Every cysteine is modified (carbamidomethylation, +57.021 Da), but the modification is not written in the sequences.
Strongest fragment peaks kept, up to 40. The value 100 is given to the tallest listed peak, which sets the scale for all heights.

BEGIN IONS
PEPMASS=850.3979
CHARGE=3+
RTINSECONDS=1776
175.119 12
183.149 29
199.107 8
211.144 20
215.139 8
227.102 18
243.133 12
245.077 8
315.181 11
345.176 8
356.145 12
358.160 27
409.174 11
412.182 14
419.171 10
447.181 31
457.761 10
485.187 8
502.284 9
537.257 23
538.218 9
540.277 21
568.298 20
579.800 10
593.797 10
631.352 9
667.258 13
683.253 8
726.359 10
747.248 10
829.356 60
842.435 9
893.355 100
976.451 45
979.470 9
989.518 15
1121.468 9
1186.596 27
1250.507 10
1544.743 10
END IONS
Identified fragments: {"409.174": "y3 +M(+15.99)DK", "538.218": "y4 +E", "667.258": "y5 +E", "893.355": "y7 +PE", "447.181": "y7^2", "1121.468": "y9 +DI", "1250.507": "y10 +E", "976.451": "b9", "537.257": "b10^2 +P", "1186.596": "b11 +I", "593.797": "b11^2", "345.176": "y3-CH4SO", "829.356": "y7-CH4SO", "419.171": "b3-H2O", "183.149": "int PI-CO", "199.107": "int PE-CO", "211.144": "int PI", "215.139": "int IE-CO", "227.102": "int PE", "243.133": "int IE", "245.077": "int ED", "315.181": "int WK", "356.145": "int PEE", "358.160": "int IED", "412.182": "int PEGGA", "485.187": "int PEEE", "568.298": "int PIIED", "747.248": "int PEEEM(+15.99)D"}
Suggested sequence: YSWKPEGGAPIIEDIPEEEM(+15.99)DK (0.90)
PTMs: oxidation on M20
Formula: C113H169N25O40S
Calculated mass: 2548.1679 Da
Precursor mass error: +1.5 ppm
Backbone bonds with an ion: 9 of 21
Observed mass: 2548.172 Da
Residues whose order the peaks leave open: Y1-A9, D14-I15, P16-E17, M20-K22

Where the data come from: The protease used was trypsin. The measurements used Q Exactive as the mass spectrometer and HCD for fragmentation.